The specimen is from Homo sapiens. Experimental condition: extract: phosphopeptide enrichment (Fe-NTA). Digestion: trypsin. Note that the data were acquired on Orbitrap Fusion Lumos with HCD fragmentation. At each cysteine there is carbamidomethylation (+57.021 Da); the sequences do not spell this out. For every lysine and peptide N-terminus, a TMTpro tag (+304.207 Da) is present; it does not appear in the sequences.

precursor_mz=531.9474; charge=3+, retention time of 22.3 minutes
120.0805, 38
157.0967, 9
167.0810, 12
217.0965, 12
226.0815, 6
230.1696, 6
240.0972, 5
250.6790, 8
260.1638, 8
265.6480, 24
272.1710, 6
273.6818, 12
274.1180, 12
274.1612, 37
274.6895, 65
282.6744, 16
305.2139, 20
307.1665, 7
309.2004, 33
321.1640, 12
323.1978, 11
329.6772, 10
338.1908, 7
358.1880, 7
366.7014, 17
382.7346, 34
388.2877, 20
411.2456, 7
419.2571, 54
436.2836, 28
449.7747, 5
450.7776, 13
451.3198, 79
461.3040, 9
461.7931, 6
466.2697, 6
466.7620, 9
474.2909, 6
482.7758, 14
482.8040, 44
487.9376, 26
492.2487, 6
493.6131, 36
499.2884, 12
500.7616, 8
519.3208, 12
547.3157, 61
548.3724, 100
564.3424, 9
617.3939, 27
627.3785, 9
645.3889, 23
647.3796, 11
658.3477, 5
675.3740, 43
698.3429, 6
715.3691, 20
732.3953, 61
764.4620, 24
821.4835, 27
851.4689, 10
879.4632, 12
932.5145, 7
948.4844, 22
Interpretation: NQQGFS[Phospho]PK [99%]
Mods: phosphorylation on S6
Monoisotopic mass: 1592.8209 Da
Precursor mass error: -0.3 ppm
Explained intensity: 60%
From protein: Kinesin-like protein KIF15 (KIF15, Q9NS87)
Residues: 563-570
Organism: Homo sapiens
Neutral mass: 1592.820 Da
What each peak is:
F immonium: 120.0805
y2^2+: 274.6895
tag ion: 305.2139
y3-98^2+: 309.2004
y3^2+: 358.1880
y4-98^2+: 382.7346
y5-98^2+: 411.2456
b1: 419.2571
y1: 451.3198
p-98^3+: 499.2884
a2: 519.3208
b2: 547.3157
y2: 548.3724
y3-98: 617.3939
a3: 647.3796
b3-17: 658.3477
b3: 675.3740
y3-17: 698.3429
y3: 715.3691
b4: 732.3953
y4-98: 764.4620
y5-98: 821.4835
a5: 851.4689
b5: 879.4632
b6-98: 948.4844